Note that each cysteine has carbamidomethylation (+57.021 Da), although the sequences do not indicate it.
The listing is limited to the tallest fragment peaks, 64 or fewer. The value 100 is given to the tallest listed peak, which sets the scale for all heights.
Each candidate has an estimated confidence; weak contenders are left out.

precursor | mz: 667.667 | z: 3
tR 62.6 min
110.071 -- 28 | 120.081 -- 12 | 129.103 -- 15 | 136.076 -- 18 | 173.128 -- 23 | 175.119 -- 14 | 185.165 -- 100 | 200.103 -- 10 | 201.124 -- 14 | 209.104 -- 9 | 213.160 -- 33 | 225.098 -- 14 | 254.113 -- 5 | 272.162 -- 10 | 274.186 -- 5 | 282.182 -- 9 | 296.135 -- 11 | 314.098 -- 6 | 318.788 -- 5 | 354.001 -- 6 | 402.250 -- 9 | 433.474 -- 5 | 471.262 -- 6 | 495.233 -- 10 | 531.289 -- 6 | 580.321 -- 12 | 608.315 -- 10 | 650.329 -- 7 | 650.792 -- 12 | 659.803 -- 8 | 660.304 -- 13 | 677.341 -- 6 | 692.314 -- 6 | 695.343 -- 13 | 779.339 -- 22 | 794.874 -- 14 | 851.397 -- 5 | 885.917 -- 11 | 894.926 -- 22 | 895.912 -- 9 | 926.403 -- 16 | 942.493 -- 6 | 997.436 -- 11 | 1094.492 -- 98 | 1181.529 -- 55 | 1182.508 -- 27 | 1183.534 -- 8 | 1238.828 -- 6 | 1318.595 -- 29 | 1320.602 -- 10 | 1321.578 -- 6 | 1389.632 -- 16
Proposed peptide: VLSIAQAHSPAFSCEQ[+0.9840]VR
Chance of being right: 0.65
Observed mass: 1999.979 Da
What each peak is: 110.07 (imm(H)) | 120.08 (imm(F)) | 173.13 (int(LS-28)) | 175.12 (y1) | 185.17 (a2) | 200.10 (int(AQ)) | 201.12 (int(LS)) | 209.10 (int(AH)) | 213.16 (b2) | 225.10 (int(HS)) | 272.16 (int(SIA)) | 274.19 (y2) | 282.18 (b3-18) | 296.14 (int(AHS)) | 650.79 (y11-18^2+) | 659.80 (y11^2+) | 692.31 (y5) | 779.34 (y6) | 794.87 (y14^2+) | 851.40 (y15^2+) | 885.92 (y16-18^2+) | 894.93 (y16^2+) | 926.40 (y7) | 997.44 (y8) | 1094.49 (y9) | 1181.53 (y10) | 1318.60 (y11) | 1389.63 (y12)

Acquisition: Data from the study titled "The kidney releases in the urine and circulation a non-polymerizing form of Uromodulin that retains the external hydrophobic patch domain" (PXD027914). The sample under study is from Homo sapiens. Recorded for this sample: material: urine; method: Orbitrap Exploris 480, FAIMS 3 compensation voltages, 180 min gradient. Protease for the digest: trypsin. Precursor fragmentation: HCD.